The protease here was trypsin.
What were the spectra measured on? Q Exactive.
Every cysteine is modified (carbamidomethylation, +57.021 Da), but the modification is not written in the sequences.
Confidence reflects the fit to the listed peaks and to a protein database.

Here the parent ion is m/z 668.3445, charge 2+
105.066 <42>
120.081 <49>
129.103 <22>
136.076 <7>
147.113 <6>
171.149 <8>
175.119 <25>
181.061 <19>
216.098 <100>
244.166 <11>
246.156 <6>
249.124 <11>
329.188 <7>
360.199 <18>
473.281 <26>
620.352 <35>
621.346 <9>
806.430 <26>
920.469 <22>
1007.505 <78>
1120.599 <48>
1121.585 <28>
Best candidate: SQISNWFINAR (very strong)
Molecular formula: C60H90N18O17
Calculated monoisotopic mass: 1334.6731 Da
Precursor mass error: +1.0 ppm
Share of listed intensity explained: 72%
Backbone bonds with an ion: 9 of 10
Measured neutral mass: 1334.674 Da
Stretches of unproven order: S1-Q2
Peak labels: immonium F (120.081); y_1 (175.119); b_2 (216.098); y_2 (246.156); y_3 (360.199); y_4 (473.281); y_5 (620.352); y_6 (806.430); y_7 (920.469); y_8 (1007.505); y_9 (1120.599)